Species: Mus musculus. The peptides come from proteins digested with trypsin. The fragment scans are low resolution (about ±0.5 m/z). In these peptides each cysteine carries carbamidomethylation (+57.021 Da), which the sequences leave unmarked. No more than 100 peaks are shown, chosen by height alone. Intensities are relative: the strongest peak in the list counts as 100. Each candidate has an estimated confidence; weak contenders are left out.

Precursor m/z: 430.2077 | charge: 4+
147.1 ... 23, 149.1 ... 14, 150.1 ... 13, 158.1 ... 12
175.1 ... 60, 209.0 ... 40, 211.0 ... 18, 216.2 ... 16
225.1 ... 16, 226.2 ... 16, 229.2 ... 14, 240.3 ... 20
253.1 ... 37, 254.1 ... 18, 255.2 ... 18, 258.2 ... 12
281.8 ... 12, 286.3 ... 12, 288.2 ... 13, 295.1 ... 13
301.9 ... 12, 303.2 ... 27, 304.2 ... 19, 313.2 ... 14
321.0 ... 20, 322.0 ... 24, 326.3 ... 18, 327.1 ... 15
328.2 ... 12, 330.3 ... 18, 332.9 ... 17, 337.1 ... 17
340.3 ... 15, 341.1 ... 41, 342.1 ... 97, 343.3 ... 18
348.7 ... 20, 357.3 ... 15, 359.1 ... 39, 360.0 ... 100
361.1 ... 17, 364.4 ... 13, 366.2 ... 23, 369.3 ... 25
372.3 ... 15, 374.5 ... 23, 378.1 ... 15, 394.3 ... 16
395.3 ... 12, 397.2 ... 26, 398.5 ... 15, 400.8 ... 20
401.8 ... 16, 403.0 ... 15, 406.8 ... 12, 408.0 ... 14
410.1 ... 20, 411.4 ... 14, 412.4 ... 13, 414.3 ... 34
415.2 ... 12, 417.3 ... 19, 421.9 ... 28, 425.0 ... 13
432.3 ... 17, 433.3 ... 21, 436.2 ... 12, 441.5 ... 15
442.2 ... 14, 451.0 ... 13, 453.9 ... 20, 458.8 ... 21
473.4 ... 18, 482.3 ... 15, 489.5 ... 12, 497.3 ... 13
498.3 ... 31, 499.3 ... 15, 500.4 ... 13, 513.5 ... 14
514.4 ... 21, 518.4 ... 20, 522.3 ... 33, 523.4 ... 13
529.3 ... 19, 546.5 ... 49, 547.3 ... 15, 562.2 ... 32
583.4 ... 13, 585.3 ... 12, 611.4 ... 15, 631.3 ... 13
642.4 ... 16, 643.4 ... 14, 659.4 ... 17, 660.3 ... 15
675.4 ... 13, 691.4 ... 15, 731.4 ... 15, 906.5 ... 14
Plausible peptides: {"RM[+15.9949]EELHSQEMQKR": "95%"}
PTMs: oxidation on M2
Monoisotopic mass: 1716.8036 Da
Backbone bonds with an ion: 5 of 12
Order not shown by the fragments: R1-L5, S7-Q8, E9-Q11
Assignments:
y1-NH3: 158.1
y1: 175.1
b4++ or y4++: 281.8
y2: 303.2
b6++: 406.8
y3-NH3: 414.3
y7++: 453.9
b8++: 514.4
y8++: 522.3
b4 or y4: 562.2
y5: 691.4
y7: 906.5